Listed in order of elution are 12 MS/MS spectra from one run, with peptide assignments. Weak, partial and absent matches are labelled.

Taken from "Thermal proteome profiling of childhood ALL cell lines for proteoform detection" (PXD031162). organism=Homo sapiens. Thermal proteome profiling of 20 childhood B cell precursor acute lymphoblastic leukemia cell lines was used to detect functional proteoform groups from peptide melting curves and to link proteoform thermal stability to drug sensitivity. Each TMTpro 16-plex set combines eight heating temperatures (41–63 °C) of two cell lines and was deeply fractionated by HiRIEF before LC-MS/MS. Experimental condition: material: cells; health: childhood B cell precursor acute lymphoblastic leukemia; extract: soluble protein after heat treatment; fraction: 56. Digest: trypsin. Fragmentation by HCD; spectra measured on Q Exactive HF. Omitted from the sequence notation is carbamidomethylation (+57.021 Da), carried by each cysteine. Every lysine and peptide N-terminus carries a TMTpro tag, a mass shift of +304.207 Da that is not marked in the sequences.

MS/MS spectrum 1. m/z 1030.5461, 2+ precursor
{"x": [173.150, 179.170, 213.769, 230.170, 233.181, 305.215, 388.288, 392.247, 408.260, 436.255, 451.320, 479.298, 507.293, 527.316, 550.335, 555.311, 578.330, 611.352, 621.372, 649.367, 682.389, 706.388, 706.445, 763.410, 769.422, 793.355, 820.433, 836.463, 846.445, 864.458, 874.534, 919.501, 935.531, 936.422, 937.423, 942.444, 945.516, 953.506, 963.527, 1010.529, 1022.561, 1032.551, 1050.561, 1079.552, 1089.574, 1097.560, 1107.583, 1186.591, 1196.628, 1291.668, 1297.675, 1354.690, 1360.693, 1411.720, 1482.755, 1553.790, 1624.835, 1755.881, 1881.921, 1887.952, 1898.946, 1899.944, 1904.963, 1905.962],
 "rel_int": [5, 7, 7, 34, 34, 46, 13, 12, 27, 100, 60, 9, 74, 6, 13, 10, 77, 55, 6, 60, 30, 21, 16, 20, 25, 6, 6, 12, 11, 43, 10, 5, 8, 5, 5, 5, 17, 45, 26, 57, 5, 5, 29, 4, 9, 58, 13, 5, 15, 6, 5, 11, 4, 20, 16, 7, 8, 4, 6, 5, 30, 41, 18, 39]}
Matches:
1. MAAAGGTVSGPSSACK (very high, 99%)
Chemical formula: C73[13C]14H148N20[15N]4O28S2 | Precursor error: +4.3 ppm | Observed mass: 2059.078 Da
Peak assignments: 436.255 is b1; 578.330 is b3; 507.293 is b2; 451.320 is y1; 649.367 is b4; 1097.560 is y8; 1010.529 is y7; 611.352 is y2; 305.215 is tag ion; 953.506 is y6; 864.458 is b7; 682.389 is y3; 1050.561 is b9; 408.260 is a1; 963.527 is b8; 769.422 is y4; 706.388 is b5; 1411.720 is y12; 763.410 is b6; 945.516 is b8-H2O; 1482.755 is y13; 1196.628 is y9; 1107.583 is b10; 550.335 is a3; 836.463 is a7; 846.445 is b7-H2O; 1354.690 is y11; 1089.574 is b10-H2O; 479.298 is a2; 1624.835 is y15; 935.531 is a8; 1553.790 is y14; 621.372 is a4; 1291.668 is b12; 1032.551 is b9-H2O; 1022.561 is a9; 1297.675 is y10; 1079.552 is y8-H2O; 1360.693 is b13-H2O

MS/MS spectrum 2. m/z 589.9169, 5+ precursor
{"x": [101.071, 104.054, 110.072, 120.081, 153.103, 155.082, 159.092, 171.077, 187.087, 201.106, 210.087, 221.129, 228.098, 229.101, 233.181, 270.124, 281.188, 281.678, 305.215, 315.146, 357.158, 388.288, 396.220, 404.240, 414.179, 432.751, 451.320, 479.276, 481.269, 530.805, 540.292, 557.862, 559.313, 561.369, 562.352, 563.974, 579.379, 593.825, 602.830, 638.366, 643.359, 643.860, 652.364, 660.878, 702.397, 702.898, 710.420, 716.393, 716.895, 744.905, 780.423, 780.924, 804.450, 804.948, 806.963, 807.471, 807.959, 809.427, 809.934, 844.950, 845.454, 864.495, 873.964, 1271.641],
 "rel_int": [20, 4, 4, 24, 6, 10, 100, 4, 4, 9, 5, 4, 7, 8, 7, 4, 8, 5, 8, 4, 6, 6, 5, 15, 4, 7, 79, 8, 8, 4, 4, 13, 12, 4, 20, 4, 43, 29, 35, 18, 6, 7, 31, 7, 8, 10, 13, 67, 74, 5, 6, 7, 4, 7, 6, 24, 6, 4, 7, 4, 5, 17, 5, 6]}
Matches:
1. HRPHEVGSVQWAGSTFGPMQK at M+1 (very high, 99%)
Chemical formula: C119[13C]14H204N34[15N]4O35S | Observed mass: 2944.548 Da (M+1 peak)
Peak assignments: 159.092 is W immonium; 451.320 is y1; 716.895 is b10++ isotope; 716.393 is b10++; 579.379 is y2; 602.830 is b8++; 652.364 is b9++; 593.825 is b8-H2O++; 807.471 is y4; 120.081 is F immonium; 562.352 is y2-NH3; 101.071 is Q immonium; 864.495 is y5; 404.240 is y4++; 710.420 is y3; 559.313 is b7++; 155.082 is int. GP; 201.106 is int. PM-CO; 305.215 is tag ion; 481.269 is b5++; 229.101 is int. PM; 432.751 is y5++; 643.860 is b9-H2O++ isotope; 809.934 is b11++ isotope; 357.158 is int. PMQ; 643.359 is b9-H2O++; 845.454 is b12++ isotope; 281.678 is y2-NH3++; 414.179 is int. GPMQ; 104.054 is M immonium; 315.146 is int. QW; 809.427 is b11++; 561.369 is y2-H2O; 110.072 is H immonium; 530.805 is b6++; 844.950 is b12++

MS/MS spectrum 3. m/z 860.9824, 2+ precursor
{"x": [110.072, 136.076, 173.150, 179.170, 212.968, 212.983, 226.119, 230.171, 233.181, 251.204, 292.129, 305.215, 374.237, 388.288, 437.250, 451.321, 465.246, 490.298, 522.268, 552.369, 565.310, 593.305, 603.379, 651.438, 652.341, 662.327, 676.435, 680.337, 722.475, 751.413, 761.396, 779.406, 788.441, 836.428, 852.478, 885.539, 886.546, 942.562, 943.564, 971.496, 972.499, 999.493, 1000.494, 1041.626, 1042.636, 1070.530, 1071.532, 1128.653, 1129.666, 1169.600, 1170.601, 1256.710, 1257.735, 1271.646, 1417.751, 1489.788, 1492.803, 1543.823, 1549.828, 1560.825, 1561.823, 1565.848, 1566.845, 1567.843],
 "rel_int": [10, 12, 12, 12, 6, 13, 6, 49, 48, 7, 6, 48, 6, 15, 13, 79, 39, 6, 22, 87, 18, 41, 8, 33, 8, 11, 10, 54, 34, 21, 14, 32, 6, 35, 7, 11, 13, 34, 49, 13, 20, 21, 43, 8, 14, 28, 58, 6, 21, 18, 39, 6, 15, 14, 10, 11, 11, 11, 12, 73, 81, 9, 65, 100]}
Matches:
1. CGASVGYAVTK (very high, 99%)
Chemical formula: C63[13C]14H127N15[15N]4O22S | Precursor error: +1.6 ppm | Observed mass: 1719.950 Da
Peak assignments: 552.369 is y2; 451.321 is y1; 680.337 is b4; 305.215 is tag ion; 593.305 is b3; 465.246 is b1; 836.428 is b6; 722.475 is y4; 942.562 is y6; 651.438 is y3; 779.406 is b5; 1070.530 is b8; 522.268 is b2; 751.413 is a5; 999.493 is b7; 1169.600 is b9; 565.310 is a3; 761.396 is b5-H2O; 971.496 is a7; 437.250 is a1; 136.076 is Y immonium; 662.327 is b4-H2O; 885.539 is y5; 652.341 is a4; 1041.626 is y7; 852.478 is precursor-NH3++; 1256.710 is y10; 292.129 is int. GYA; 1128.653 is y8

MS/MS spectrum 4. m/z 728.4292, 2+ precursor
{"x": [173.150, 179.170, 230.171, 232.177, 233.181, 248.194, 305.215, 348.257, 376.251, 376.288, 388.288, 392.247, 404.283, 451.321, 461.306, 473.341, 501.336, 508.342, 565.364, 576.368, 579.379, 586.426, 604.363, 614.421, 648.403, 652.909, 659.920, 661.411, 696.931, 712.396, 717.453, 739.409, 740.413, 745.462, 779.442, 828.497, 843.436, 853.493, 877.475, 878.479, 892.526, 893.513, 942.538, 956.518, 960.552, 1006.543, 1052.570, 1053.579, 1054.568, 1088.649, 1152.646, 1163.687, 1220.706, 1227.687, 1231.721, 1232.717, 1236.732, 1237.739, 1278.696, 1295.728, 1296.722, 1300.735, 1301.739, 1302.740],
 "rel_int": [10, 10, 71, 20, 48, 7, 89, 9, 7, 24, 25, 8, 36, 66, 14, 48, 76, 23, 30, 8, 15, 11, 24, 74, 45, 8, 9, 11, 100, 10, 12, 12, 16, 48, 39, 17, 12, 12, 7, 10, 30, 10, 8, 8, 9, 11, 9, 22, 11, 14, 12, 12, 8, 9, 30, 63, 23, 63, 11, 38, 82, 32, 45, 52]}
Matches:
1. VGE[Methyl]LCAGK (low, 40%)
Observed mass: 1454.844 Da
Peak assignments: 305.215 is tag ion; 451.321 is y1; 404.283 is b1; 604.363 is b3; 376.288 is a1; 508.342 is y2; 579.379 is y3; 461.306 is b2; 739.409 is y4; 717.453 is b4; 1052.570 is y7; 576.368 is a3; 877.475 is b5

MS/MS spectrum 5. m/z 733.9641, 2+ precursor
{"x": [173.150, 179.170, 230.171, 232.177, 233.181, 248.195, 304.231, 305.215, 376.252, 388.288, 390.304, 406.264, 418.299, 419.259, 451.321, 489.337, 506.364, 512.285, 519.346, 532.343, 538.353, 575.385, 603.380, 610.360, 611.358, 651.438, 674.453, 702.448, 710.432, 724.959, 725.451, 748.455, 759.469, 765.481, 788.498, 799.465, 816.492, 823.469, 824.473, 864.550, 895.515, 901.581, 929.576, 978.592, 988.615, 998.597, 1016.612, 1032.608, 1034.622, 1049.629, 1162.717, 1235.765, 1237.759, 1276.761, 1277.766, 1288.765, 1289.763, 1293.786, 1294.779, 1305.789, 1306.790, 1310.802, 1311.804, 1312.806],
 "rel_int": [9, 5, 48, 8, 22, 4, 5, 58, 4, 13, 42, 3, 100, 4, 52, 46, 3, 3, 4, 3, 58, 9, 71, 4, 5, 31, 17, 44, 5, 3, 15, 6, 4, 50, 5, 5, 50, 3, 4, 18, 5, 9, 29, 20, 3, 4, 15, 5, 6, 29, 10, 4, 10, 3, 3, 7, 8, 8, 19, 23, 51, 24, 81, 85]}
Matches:
1. LANVNLSK (very high, 99%)
Chemical formula: C53[13C]14H117N13[15N]4O18 | Precursor error: +1.6 ppm | Observed mass: 1465.914 Da
Peak assignments: 418.299 is b1; 603.380 is b3; 305.215 is tag ion; 538.353 is y2; 451.321 is y1; 816.492 is b5; 765.481 is y4; 489.337 is b2; 702.448 is b4; 390.304 is a1; 651.438 is y3; 1049.629 is y7; 929.576 is b6; 978.592 is y6; 864.550 is y5; 674.453 is a4; 1016.612 is b7; 725.451 is precursor-NH3++; 575.385 is a3; 901.581 is a6; 748.455 is y4-NH3; 788.498 is a5; 1032.608 is y7-NH3; 799.465 is b5-NH3; 998.597 is b7-H2O; 724.959 is precursor-H2O++; 988.615 is a7

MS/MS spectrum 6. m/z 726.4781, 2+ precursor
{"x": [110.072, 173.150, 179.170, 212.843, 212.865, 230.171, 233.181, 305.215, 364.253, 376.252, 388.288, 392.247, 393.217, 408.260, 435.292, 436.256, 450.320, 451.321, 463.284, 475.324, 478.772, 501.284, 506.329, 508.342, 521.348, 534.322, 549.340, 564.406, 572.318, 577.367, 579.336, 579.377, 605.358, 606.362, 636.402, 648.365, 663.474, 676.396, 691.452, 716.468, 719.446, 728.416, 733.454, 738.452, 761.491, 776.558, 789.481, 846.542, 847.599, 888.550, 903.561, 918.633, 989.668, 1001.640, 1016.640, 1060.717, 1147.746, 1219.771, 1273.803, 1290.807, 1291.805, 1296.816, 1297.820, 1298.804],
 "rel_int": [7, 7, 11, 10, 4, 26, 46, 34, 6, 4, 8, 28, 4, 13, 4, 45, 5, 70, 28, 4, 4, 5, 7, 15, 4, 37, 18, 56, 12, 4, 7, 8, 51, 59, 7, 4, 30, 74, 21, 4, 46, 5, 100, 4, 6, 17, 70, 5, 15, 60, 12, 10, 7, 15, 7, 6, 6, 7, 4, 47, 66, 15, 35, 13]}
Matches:
1. SAAAALVLK (very high, 99%)
Chemical formula: C54[13C]14H120N12[15N]4O17 | Precursor error: +3.3 ppm | Observed mass: 1450.942 Da
Peak assignments: 676.396 is b5; 789.481 is b6; 451.321 is y1; 888.550 is b7; 564.406 is y2; 605.358 is b4; 534.322 is b3; 305.215 is tag ion; 663.474 is y3; 392.247 is b1; 463.284 is b2; 776.558 is y4; 847.599 is y5; 1001.640 is b8; 918.633 is y6; 989.668 is y7; 506.329 is a3; 1060.717 is y8; 761.491 is a6; 364.253 is a1; 435.292 is a2; 577.367 is a4

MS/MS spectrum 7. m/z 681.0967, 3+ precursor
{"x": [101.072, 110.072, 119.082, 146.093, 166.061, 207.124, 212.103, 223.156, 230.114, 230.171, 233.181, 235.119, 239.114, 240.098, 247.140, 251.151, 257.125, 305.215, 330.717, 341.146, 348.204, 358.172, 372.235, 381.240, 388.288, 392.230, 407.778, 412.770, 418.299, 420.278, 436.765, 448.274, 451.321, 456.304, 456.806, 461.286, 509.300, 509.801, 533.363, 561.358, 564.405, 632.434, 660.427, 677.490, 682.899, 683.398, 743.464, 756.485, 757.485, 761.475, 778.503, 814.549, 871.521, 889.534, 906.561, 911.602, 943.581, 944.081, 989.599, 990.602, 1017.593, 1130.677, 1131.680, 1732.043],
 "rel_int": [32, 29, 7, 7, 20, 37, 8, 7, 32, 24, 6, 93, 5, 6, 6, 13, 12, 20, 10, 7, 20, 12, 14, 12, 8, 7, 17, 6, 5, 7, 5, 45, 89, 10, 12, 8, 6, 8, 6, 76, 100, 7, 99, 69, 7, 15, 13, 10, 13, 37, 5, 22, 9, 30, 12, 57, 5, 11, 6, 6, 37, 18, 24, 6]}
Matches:
1. E[Methyl]LVTQQLPHLLK (high, 90%)
Chemical formula: C82[13C]14H163N19[15N]4O24 | Precursor error: +4.4 ppm | Observed mass: 2040.268 Da
Peak assignments: 564.405 is y2; 660.427 is b3; 235.119 is int. PH; 451.321 is y1; 561.358 is b2; 677.490 is y3; 911.602 is y5; 448.274 is b1; 761.475 is b4; 207.124 is int. PH-CO; 1017.593 is b6; 101.072 is Q immonium; 230.114 is int. TQ; 889.534 is b5; 110.072 is H immonium; 1131.680 is b7 isotope; 814.549 is y4; 348.204 is int. LPH; 305.215 is tag ion; 1130.677 is b7; 407.778 is y4++; 743.464 is b4-H2O; 251.151 is int. HL; 456.806 is y5++ isotope; 257.125 is int. QQ; 358.172 is int. TQQ; 456.304 is y5++; 871.521 is b5-H2O; 461.286 is y9+++; 212.103 is int. TQ-H2O; 682.899 is b9++; 223.156 is int. HL-CO; 420.278 is a1; 632.434 is a3; 990.602 is a6 isotope; 533.363 is a2; 989.599 is a6

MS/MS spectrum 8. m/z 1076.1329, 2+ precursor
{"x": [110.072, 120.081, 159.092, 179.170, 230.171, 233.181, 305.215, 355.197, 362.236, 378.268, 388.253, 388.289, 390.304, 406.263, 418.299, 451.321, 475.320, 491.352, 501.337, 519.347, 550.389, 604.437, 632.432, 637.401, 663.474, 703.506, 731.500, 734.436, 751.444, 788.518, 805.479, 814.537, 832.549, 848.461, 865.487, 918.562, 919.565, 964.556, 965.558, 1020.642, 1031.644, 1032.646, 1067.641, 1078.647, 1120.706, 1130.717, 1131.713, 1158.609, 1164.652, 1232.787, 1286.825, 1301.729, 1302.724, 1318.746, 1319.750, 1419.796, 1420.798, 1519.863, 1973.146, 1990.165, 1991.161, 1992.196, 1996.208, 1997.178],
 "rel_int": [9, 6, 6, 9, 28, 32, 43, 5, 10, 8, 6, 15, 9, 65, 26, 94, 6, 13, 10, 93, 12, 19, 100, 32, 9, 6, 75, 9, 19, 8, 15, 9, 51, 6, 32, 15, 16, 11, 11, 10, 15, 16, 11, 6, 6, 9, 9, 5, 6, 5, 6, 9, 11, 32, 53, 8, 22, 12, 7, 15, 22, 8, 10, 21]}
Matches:
1. TLIVTPGSLVNNWK at M+1 (low, 45%)
Observed mass: 2150.251 Da (M+1 peak)
Peak assignments: 632.432 is b3; 451.321 is y1; 519.347 is b2; 731.500 is b4; 406.263 is b1; 1319.750 is y9 isotope; 832.549 is b5; 305.215 is tag ion; 637.401 is y2; 1318.746 is y9; 865.487 is y4; 1420.798 is y10 isotope; 751.444 is y3; 604.437 is a3; 491.352 is a2; 965.558 is y5 isotope; 964.556 is y5; 1302.724 is y9-NH3 isotope; 501.337 is b2-H2O; 814.537 is b5-H2O; 1301.729 is y9-NH3; 378.268 is a1; 1419.796 is y10; 848.461 is y4-NH3; 159.092 is W immonium; 703.506 is a4; 355.197 is int. VTPG

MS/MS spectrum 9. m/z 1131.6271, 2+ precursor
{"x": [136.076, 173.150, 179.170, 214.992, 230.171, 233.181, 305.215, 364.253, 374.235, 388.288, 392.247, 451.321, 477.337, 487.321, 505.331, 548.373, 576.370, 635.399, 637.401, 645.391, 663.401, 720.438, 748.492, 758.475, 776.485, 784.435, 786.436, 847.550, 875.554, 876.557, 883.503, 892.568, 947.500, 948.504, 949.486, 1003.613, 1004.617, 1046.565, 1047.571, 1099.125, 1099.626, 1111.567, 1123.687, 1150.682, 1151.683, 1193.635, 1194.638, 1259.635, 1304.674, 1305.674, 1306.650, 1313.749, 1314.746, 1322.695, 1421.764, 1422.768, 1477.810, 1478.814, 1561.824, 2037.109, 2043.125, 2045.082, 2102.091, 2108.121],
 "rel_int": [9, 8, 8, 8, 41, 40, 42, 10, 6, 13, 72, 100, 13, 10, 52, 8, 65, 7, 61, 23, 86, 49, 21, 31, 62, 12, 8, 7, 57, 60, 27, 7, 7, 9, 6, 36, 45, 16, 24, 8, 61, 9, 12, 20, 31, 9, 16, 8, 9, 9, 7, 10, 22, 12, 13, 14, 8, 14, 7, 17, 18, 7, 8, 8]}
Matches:
1. SLASIVQFYYM[Oxidation]WK at M+2 (very high, 99%)
Chemical formula: C96[13C]14H164N18[15N]4O26S | Observed mass: 2261.240 Da (M+2 peak)
Peak assignments: 451.321 is y1; 663.401 is b4; 392.247 is b1; 576.370 is b3; 776.485 is b5; 637.401 is y2; 876.557 is b6 isotope; 875.554 is b6; 505.331 is b2; 720.438 is y3-CH4SO; 1004.617 is b7 isotope; 305.215 is tag ion; 1003.613 is b7; 1151.683 is b8 isotope; 758.475 is b5-H2O; 883.503 is y4-CH4SO; 1047.571 is y5-CH4SO isotope; 645.391 is b4-H2O; 1314.746 is b9 isotope; 748.492 is a5; 1150.682 is b8; 1194.638 is y6-CH4SO isotope; 1046.565 is y5-CH4SO; 477.337 is a2; 784.435 is y3; 1313.749 is b9; 364.253 is a1; 487.321 is b2-H2O; 948.504 is y4 isotope; 136.076 is Y immonium; 1193.635 is y6-CH4SO; 548.373 is a3; 947.500 is y4

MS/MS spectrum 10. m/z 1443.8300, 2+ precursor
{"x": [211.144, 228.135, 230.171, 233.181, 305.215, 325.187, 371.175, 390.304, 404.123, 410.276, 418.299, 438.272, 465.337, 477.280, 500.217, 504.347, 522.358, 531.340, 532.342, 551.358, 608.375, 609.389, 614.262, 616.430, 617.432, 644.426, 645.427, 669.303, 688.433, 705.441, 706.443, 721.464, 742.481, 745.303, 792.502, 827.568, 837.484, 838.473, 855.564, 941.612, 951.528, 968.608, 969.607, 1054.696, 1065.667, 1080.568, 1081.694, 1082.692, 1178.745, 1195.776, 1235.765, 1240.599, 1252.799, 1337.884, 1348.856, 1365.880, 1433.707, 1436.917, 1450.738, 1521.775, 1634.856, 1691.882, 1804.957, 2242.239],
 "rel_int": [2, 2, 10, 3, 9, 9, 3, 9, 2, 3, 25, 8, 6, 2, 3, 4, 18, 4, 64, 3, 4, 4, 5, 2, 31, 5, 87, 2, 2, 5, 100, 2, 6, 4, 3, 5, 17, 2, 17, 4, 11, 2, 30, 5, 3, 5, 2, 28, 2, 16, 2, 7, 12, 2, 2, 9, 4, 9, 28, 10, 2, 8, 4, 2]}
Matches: unknown
Observed mass: 2885.645 Da

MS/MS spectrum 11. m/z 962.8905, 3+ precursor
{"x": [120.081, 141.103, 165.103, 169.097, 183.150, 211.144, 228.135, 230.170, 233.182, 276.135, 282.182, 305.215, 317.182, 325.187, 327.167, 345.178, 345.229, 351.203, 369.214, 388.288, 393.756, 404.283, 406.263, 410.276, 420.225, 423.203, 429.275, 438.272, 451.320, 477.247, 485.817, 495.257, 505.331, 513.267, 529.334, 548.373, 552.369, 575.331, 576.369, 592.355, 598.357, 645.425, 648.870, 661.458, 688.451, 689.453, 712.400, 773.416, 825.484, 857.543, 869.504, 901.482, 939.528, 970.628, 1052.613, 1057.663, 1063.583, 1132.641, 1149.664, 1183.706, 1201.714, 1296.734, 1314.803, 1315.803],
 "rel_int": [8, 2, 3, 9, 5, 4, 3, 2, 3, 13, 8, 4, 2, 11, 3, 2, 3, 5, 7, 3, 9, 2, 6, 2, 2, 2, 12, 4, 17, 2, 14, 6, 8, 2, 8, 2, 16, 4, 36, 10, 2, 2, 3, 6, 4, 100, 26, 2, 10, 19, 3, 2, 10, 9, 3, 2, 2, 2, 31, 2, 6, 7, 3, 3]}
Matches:
1. TVAIPALSSGIFQFPLNLCTK at M+1 (very high, 99%)
Chemical formula: C121[13C]14H219N27[15N]4O35S | Observed mass: 2885.650 Da (M+1 peak)
Peak assignments: 689.453 is b4; 576.369 is b3; 1149.664 is y7; 712.400 is y3; 857.543 is b6; 451.320 is y1; 552.369 is y2; 276.135 is int. FQ; 325.187 is int. PLN; 825.484 is y4; 939.528 is y5; 970.628 is b7; 169.097 is int. PA; 120.081 is F immonium; 505.331 is b2; 282.182 is int. AIP; 369.214 is int. PALS; 1296.734 is y8; 661.458 is a4; 1201.714 is b10; 406.263 is b1; 183.150 is int. IP-CO; 575.331 is y7++; 305.215 is tag ion; 211.144 is int. IP; 438.272 is int. PLNL; 1052.613 is y6; 648.870 is y8++; 1315.803 is b11 isotope; 1314.803 is b11; 228.135 is int. LN; 1132.641 is y7-NH3; 1057.663 is b8; 513.267 is int. PALSSG; 141.103 is int. PA-CO; 345.178 is int. LSSG; 423.203 is int. FQF; 1183.706 is b10-H2O; 548.373 is a3

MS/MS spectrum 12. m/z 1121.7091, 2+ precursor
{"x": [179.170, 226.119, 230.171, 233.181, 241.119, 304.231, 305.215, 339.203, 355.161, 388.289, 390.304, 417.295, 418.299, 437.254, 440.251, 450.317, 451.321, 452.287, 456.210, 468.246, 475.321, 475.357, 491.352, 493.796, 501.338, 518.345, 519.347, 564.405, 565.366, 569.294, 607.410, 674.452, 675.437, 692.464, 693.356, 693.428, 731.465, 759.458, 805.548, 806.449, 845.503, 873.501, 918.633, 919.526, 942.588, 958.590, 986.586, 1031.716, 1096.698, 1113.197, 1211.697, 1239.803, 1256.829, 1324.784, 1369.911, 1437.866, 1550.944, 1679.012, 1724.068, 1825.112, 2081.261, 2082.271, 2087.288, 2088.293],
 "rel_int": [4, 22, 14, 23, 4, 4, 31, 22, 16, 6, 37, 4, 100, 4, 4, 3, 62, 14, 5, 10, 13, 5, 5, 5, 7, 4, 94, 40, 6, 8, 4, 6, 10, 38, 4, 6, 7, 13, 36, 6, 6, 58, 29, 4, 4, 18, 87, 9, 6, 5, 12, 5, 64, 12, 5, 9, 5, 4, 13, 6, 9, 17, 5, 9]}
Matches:
1. ITPE[Methyl]NLPQILLQLK (high, 90%)
Chemical formula: C92[13C]14H182N20[15N]4O27 | Precursor error: +3.5 ppm | Observed mass: 2241.404 Da
Peak assignments: 418.299 is b1; 519.347 is b2; 986.586 is b6; 1256.829 is y8; 451.321 is y1; 873.501 is b5; 564.405 is y2; 692.464 is y3; 390.304 is a1; 805.548 is y4; 305.215 is tag ion; 918.633 is y5; 226.119 is int. PQ; 339.203 is int. LPQ; 958.590 is a6; 355.161 is int. PE[Methyl]N; 452.287 is int. LPQI; 759.458 is b4; 1724.068 is y12; 1211.697 is b8; 1324.784 is b9; 675.437 is y3-NH3; 468.246 is int. PE[Methyl]NL; 1031.716 is y6; 1437.866 is b10; 731.465 is a4; 501.338 is b2-H2O; 674.452 is y3-H2O; 845.503 is a5; 1825.112 is y13; 693.428 is int. PQILLQ; 1239.803 is y8-NH3; 456.210 is int. TPE[Methyl]N; 1113.197 is precursor-NH3++; 1550.944 is b11; 1369.911 is y9; 491.352 is a2; 1679.012 is b12; 241.119 is int. PE[Methyl]; 693.356 is int. PE[Methyl]NLPQ